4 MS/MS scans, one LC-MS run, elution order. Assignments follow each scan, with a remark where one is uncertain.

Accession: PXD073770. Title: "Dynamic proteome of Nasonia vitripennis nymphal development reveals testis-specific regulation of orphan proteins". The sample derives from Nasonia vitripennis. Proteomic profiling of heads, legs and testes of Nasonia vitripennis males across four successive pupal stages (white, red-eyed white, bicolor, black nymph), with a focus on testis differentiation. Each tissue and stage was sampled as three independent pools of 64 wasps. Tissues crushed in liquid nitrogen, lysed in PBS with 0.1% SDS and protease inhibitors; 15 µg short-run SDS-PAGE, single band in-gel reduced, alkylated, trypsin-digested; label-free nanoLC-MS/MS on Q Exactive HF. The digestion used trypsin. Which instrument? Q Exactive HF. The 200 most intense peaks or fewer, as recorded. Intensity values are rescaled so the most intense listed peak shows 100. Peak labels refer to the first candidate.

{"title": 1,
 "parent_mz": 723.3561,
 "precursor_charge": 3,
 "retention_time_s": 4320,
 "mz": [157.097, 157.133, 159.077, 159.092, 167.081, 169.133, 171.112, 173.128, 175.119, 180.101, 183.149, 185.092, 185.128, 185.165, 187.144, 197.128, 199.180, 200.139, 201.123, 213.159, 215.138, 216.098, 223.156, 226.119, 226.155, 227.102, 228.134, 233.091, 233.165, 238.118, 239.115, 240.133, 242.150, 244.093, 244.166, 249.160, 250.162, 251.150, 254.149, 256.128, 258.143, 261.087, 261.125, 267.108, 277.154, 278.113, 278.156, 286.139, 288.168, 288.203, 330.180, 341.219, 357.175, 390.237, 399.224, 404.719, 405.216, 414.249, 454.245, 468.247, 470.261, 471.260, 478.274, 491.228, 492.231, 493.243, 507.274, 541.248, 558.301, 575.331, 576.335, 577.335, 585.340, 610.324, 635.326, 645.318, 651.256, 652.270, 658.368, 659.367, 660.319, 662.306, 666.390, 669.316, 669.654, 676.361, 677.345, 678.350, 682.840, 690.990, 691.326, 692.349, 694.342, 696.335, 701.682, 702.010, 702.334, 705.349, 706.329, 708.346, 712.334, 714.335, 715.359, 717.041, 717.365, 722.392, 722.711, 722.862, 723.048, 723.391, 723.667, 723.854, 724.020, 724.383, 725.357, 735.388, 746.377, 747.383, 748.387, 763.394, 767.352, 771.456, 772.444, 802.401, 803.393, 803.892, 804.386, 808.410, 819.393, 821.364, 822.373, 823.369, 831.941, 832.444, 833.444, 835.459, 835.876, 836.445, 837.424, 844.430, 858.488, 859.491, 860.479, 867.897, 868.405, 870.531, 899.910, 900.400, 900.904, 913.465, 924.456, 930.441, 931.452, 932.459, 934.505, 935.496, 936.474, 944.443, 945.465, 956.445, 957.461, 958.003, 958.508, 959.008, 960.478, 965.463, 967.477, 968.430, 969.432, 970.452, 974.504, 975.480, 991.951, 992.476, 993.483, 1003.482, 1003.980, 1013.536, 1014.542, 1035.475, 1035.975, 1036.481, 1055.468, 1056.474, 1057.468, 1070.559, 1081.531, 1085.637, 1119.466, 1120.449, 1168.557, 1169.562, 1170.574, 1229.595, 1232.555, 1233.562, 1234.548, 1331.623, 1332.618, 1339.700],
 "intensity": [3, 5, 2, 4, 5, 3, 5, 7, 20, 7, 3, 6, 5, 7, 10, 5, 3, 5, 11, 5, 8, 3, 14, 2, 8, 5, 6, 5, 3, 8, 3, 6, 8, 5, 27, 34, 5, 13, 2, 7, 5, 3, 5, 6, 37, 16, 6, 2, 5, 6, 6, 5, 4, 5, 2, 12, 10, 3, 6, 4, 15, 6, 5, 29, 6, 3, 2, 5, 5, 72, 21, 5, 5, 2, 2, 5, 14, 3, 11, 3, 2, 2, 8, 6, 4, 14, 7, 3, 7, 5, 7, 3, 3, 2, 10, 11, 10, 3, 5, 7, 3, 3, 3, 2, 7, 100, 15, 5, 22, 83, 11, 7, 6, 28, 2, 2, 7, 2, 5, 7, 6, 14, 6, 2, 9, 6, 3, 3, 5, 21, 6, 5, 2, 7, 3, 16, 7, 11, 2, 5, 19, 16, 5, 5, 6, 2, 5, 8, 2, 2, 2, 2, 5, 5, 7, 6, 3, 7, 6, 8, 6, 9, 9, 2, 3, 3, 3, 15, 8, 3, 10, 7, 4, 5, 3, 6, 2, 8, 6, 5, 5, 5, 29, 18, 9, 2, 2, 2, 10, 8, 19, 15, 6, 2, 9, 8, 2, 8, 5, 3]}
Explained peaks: 175.119 is y_1, 261.087 is b_2-NH3, 278.113 is b_2, 288.168 is y_5++, 478.274 is y_4, 558.301 is y_5-NH3, 575.331 is y_5, 576.335 is y_5 isotope, 577.335 is y_5 2nd isotope, 658.368 is y_6-CH4SO, 659.367 is y_6-CH4SO isotope, 705.349 is y_6-NH3, 714.335 is b_11-NH3++, 771.456 is y_7-CH4SO, 835.459 is y_7, 835.876 is b_13-H2O++, 934.505 is y_8, 936.474 is y_15-NH3++, 1119.466 is b_8, 1232.555 is b_9, 1233.562 is b_9 isotope, 1331.623 is b_10, 1332.618 is b_10 isotope, 1339.700 is y_11
Candidate sequences:
#1 YNYEEKYEIVLM(ox)PGFVR as its M+2 isotope [75%]
#2 none of these [25%]

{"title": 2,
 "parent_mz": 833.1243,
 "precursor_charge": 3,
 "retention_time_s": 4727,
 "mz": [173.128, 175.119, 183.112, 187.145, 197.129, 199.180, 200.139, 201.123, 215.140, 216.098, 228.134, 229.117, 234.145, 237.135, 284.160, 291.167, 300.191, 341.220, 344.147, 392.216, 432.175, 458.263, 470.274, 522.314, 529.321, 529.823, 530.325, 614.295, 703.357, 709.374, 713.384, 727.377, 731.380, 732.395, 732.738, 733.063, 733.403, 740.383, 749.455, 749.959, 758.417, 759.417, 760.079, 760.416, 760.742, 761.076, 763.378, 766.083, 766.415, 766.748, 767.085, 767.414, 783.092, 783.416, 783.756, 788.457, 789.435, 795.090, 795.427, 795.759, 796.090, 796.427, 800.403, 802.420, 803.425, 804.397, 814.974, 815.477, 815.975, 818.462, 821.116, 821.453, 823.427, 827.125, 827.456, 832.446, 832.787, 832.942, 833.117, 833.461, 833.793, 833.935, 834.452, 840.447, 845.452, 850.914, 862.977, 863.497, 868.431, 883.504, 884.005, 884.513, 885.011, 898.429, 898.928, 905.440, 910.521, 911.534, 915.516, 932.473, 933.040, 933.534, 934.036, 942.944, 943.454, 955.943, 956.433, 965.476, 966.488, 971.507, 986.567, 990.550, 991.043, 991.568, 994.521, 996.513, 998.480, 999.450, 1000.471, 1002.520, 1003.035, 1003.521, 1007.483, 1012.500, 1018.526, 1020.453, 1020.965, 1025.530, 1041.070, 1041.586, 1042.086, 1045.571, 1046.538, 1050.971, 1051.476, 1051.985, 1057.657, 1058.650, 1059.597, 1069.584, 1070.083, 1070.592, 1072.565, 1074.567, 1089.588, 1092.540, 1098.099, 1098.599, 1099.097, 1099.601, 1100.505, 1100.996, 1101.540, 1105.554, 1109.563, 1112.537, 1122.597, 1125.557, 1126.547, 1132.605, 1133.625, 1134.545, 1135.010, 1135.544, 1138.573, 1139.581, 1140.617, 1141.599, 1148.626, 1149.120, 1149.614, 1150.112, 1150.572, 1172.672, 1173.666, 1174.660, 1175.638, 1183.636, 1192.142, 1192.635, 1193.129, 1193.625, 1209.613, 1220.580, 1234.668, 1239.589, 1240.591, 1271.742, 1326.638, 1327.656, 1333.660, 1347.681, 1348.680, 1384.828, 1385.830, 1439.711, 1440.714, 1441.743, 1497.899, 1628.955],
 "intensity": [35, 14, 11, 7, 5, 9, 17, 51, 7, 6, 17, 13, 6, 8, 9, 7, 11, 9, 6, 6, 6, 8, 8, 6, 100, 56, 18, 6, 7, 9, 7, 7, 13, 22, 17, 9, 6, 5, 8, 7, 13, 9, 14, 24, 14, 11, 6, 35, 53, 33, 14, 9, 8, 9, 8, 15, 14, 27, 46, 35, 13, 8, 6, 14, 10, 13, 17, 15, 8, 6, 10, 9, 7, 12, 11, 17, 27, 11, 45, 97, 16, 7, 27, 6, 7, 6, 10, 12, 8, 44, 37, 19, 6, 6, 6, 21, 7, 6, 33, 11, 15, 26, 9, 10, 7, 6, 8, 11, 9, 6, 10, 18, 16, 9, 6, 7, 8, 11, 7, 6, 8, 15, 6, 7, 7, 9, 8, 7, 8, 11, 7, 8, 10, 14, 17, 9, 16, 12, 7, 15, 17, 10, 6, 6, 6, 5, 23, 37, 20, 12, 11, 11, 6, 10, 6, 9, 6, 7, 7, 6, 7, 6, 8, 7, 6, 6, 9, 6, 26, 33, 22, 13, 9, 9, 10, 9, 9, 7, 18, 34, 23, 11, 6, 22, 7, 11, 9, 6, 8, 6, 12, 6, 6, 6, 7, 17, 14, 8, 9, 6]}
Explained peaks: 173.128 is a_2, 183.112 is b_2-H2O, 201.123 is b_2, 216.098 is int(TGG), 234.145 is y_2, 284.160 is b_3-H2O, 291.167 is y_3, 300.191 is int(VSL), 392.216 is y_4, 529.321 is y_10++, 529.823 is y_10++ isotope, 530.325 is y_10++ 2nd isotope, 749.455 is y_14++, 749.959 is y_14++ isotope, 766.083 is y_22+++, 766.415 is y_22+++ isotope, 766.748 is y_22+++ 2nd isotope, 767.085 is y_22+++ 3rd isotope, 788.457 is y_8, 795.090 is y_23+++, 795.427 is y_23+++ isotope, 795.759 is y_23+++ 2nd isotope, 796.090 is y_23+++ 3rd isotope, 814.974 is y_15++, 815.477 is y_15++ isotope, 815.975 is y_15++ 2nd isotope, 827.125 is precursor-NH3+++, 827.456 is precursor-NH3+++ isotope, 832.787 is precursor+++, 833.117 is precursor+++ isotope, 868.431 is b_9, 883.504 is y_16++, 884.005 is y_16++ isotope, 884.513 is y_16++ 2nd isotope, 885.011 is y_16++ 3rd isotope, 933.040 is y_17++, 933.534 is y_17++ isotope, 934.036 is y_17++ 2nd isotope, 990.550 is y_18++, 991.043 is y_18++ isotope, 996.513 is b_19++, 999.450 is b_10, 1041.070 is y_19++, 1057.657 is y_10, 1069.584 is y_20++, 1070.083 is y_20++ isotope, 1070.592 is y_20++ 2nd isotope, 1089.588 is y_21-NH3++, 1098.099 is y_21++, 1098.599 is y_21++ isotope, 1099.097 is y_21++ 2nd isotope, 1099.601 is y_21++ 3rd isotope, 1112.537 is b_11, 1148.626 is y_22++, 1149.120 is y_22++ isotope, 1149.614 is y_22++ 2nd isotope, 1150.112 is y_22++ 3rd isotope, 1172.672 is y_11, 1173.666 is y_11 isotope, 1174.660 is y_11 2nd isotope, 1175.638 is b_23++, 1183.636 is y_23-NH3++, 1192.142 is y_23++, 1192.635 is y_23++ isotope, 1193.129 is y_23++ 2nd isotope, 1193.625 is y_23++ 3rd isotope, 1271.742 is y_12, 1384.828 is y_13, 1385.830 is y_13 isotope, 1439.711 is b_14, 1440.714 is b_14 isotope, 1497.899 is y_14, 1628.955 is y_15
Candidate sequences:
#1 ISTGGTDVHMLLVDLRPVSLTGSK as its M+1 isotope [99%]
Intensity explained: 52% | Bond coverage: 20 of 23 | Stretches of unproven order: L15-R16, P17-S19

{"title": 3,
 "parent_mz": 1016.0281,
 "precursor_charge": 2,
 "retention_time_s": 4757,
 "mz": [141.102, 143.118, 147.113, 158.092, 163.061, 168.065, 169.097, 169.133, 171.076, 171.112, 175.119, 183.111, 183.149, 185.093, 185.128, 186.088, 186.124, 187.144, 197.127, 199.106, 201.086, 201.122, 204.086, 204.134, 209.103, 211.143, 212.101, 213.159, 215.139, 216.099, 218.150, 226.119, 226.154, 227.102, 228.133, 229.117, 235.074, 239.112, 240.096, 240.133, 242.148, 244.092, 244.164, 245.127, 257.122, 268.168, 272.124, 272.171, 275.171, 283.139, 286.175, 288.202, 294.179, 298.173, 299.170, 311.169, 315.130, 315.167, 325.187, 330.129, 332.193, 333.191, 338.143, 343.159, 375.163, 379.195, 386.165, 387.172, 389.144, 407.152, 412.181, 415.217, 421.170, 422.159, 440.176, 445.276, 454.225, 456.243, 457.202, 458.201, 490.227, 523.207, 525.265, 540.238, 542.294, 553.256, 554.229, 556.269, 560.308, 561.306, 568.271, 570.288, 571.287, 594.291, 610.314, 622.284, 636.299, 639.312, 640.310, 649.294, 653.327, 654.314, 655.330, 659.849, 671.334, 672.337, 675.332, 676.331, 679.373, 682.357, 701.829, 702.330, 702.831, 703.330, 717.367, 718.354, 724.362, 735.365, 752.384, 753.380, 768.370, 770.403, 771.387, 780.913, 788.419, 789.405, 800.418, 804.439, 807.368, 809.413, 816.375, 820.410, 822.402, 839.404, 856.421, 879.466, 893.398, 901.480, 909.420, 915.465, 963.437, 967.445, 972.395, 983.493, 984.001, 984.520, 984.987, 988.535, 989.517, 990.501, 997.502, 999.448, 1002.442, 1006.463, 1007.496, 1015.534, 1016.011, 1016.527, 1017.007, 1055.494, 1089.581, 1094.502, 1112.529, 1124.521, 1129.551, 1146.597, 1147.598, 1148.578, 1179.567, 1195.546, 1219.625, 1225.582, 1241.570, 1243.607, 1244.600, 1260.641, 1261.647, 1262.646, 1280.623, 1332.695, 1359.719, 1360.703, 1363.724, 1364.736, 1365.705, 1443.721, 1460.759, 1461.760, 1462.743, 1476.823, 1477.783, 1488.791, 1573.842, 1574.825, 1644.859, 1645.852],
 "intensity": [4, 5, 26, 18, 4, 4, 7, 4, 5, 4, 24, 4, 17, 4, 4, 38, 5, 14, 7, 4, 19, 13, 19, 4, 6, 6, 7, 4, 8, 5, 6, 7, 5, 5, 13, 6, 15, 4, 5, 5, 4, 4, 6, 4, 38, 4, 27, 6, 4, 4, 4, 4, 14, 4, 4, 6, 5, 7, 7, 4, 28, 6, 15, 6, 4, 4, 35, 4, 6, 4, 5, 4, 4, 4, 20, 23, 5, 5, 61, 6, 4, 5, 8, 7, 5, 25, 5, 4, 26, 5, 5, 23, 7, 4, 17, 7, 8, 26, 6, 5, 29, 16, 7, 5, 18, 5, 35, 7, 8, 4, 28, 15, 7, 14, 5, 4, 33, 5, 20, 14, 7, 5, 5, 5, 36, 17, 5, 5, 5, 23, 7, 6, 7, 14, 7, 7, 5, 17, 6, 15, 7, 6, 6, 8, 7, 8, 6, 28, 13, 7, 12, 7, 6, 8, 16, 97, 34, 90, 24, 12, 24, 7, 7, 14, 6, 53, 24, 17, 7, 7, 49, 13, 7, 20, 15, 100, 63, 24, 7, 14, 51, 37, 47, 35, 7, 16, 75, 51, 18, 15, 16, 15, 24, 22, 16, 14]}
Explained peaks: 147.113 is y_1, 158.092 is a_2, 185.128 is int(AL), 186.088 is b_2, 187.144 is int(LT-CO), 197.127 is int(LT-H2O), 201.086 is int(AE), 201.122 is y_2-NH3, 215.139 is int(LT), 218.150 is y_2, 228.133 is int(IN), 229.117 is int(ID), 239.112 is b_3-H2O, 240.096 is b_3-NH3, 257.122 is b_3, 268.168 is int(ALT-H2O), 272.124 is int(AAE), 286.175 is int(ALT), 299.170 is int(INA), 315.167 is y_3-NH3, 332.193 is y_3, 343.159 is int(DIN), 386.165 is b_4, 387.172 is b_4 isotope, 415.217 is int(EALT), 440.176 is b_5-NH3, 445.276 is y_4, 457.202 is b_5, 542.294 is y_5-H2O, 553.256 is b_6-NH3, 560.308 is y_5, 570.288 is b_6, 571.287 is b_6 isotope, 653.327 is b_7-H2O, 654.314 is b_7-NH3, 671.334 is b_7, 672.337 is b_7 isotope, 675.332 is y_6, 676.331 is y_6 isotope, 752.384 is b_8-H2O, 770.403 is b_8, 771.387 is y_7-NH3, 788.419 is y_7, 988.535 is y_9, 1089.581 is y_10, 1112.529 is b_12-NH3, 1129.551 is b_12, 1146.597 is y_11, 1147.598 is y_11 isotope, 1243.607 is y_12-NH3, 1244.600 is y_12-NH3 isotope, 1260.641 is y_12, 1261.647 is y_12 isotope, 1262.646 is y_12 2nd isotope, 1359.719 is y_13, 1443.721 is y_14-NH3, 1460.759 is y_14, 1461.760 is y_14 isotope, 1573.842 is y_15, 1644.859 is y_16, 1645.852 is y_16 isotope
Candidate sequences:
#1 NAAEALTVNGTSIIDDINAK as its M+1 isotope [99%]
Intensity explained: 47% | Bond coverage: 18 of 19 | Stretches of unproven order: N1-A2

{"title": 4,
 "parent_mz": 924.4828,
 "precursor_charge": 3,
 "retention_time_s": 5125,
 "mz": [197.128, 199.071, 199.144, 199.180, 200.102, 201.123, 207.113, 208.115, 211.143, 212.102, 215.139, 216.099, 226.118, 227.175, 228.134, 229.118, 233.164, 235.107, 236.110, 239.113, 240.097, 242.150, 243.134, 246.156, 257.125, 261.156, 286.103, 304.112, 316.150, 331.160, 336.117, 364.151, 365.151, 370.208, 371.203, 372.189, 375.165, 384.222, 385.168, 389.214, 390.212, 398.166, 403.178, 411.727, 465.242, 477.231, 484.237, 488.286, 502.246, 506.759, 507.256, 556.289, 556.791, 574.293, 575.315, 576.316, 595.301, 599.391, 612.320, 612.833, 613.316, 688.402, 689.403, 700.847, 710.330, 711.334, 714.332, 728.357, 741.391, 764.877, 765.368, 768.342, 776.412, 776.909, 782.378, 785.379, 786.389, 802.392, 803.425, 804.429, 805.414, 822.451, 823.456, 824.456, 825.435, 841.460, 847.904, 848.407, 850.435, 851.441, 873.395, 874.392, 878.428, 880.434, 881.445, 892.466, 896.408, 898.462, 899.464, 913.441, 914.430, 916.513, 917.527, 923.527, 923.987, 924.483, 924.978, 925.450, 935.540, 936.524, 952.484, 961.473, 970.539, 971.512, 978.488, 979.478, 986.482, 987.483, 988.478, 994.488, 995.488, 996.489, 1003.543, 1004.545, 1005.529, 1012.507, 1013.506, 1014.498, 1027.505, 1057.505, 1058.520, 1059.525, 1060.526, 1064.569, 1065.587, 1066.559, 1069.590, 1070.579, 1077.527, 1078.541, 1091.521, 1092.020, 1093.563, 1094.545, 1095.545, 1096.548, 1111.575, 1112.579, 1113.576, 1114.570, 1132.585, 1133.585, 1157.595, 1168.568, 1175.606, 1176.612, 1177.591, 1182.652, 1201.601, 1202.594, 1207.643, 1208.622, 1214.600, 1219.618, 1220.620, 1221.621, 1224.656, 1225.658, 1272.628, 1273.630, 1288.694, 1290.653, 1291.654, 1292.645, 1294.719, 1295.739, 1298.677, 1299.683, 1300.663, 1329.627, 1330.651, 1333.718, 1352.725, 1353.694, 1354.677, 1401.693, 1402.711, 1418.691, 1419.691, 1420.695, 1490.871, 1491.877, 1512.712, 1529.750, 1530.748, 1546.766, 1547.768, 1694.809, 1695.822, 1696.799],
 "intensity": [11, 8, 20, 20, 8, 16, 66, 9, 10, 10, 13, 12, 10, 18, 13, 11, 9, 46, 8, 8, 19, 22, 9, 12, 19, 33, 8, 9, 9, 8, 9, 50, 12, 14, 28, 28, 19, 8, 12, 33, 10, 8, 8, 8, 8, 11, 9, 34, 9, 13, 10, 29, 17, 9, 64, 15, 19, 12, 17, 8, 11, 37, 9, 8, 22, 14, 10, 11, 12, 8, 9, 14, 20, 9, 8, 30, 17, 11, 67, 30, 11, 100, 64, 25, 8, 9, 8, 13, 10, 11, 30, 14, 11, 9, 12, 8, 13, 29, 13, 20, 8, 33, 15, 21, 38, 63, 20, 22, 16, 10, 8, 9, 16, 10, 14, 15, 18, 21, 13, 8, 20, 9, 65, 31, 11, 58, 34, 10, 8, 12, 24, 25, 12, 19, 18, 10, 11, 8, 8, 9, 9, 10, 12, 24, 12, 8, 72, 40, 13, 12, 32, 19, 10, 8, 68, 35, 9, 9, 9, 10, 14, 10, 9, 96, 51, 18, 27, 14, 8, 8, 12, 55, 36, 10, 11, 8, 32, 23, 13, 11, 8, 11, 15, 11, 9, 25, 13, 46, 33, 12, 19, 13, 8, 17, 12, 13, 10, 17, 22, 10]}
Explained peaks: 199.144 is b_2, 200.102 is int(QA), 201.123 is int(SL), 216.099 is int(QS), 228.134 is int(LN), 229.118 is int(LD), 242.150 is int(LQ), 257.125 is int(QQ), 261.156 is y_2, 286.103 is int(SES-H2O), 304.112 is int(SES), 316.150 is int(SLD), 370.208 is int(LQQ), 371.203 is y_3-H2O, 372.189 is y_3-NH3, 384.222 is b_4, 389.214 is y_3, 488.286 is y_4, 575.315 is y_5, 576.316 is y_5 isotope, 688.402 is y_6, 689.403 is y_6 isotope, 764.877 is y_14-H2O++, 785.379 is b_8, 786.389 is b_8 isotope, 803.425 is y_7, 804.429 is y_7 isotope, 881.445 is b_9-NH3, 898.462 is b_9, 899.464 is b_9 isotope, 916.513 is y_8, 994.488 is b_10-H2O, 995.488 is b_10-NH3, 996.489 is b_10-NH3 isotope, 1003.543 is y_9, 1004.545 is y_9 isotope, 1012.507 is b_10, 1013.506 is b_10 isotope, 1093.563 is b_11-H2O, 1094.545 is b_11-NH3, 1095.545 is b_11-NH3 isotope, 1096.548 is b_11-NH3 2nd isotope, 1111.575 is b_11, 1112.579 is b_11 isotope, 1113.576 is b_11 2nd isotope, 1114.570 is b_11 3rd isotope, 1132.585 is y_10, 1133.585 is y_10 isotope, 1201.601 is y_11-H2O, 1202.594 is y_11-NH3, 1207.643 is b_12-NH3, 1219.618 is y_11, 1220.620 is y_11 isotope, 1221.621 is y_11 2nd isotope, 1224.656 is b_12, 1225.658 is b_12 isotope, 1273.630 is y_12-NH3, 1290.653 is y_12, 1291.654 is y_12 isotope, 1352.725 is b_13, 1401.693 is y_13-NH3, 1529.750 is y_14-NH3, 1530.748 is y_14-NH3 isotope, 1546.766 is y_14, 1547.768 is y_14 isotope
Candidate sequences:
#1 VVGQSENALNVLQQASESLDLSVQNK as its M+1 isotope [99%]
Intensity explained: 42% | Bond coverage: 19 of 25 | Stretches of unproven order: G3-Q4, S5-A8, N25-K26